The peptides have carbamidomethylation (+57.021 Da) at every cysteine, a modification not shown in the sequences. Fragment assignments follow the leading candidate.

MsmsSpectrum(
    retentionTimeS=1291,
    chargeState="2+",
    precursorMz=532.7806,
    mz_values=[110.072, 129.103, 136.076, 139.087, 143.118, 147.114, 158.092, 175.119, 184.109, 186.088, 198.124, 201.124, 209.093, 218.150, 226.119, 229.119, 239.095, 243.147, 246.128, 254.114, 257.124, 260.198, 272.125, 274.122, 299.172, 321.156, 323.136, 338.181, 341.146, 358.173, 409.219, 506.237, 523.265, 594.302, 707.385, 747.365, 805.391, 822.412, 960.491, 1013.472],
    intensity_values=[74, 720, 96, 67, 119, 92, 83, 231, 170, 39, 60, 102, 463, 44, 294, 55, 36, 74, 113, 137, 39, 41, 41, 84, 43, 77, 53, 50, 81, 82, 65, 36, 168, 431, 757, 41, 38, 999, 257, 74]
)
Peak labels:
175.119	y1 +R
338.181	y2 +Y
409.219	y3 +A
523.265	y4 +N
594.302	y5 +A
707.385	y6 +L
822.412	y7 +D
243.147	b2 +NK
358.173	b3 +D
158.092	y1-NH3
321.156	y2-NH3
506.237	y4-NH3
805.391	y7-NH3
226.119	b2-NH3
341.146	b3-NH3
186.088	AN internal
201.124	DL-CO internal
229.119	DL internal
257.124	ANA internal
299.172	LAN internal
136.076	immonium Y
Suggested sequence: NKDLANAYR (prob. 99%)
Precursor mass error: +5.2 ppm | Explained intensity: 59% | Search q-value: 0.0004 | Protein: Outer membrane protein assembly factor BamA (HMPREF9195_01345, A0AA87NRY2) | Measured neutral mass: 1063.547 Da | Residues whose order the peaks leave open: N1-K2

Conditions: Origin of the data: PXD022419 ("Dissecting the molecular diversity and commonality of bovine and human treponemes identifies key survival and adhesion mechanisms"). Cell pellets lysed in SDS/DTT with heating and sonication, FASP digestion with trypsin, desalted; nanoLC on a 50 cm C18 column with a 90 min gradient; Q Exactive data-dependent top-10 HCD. Recorded for this sample: organism: Treponema sp. T19; material: cell pellet. The digestion used trypsin. Analysis was carried out on Q Exactive.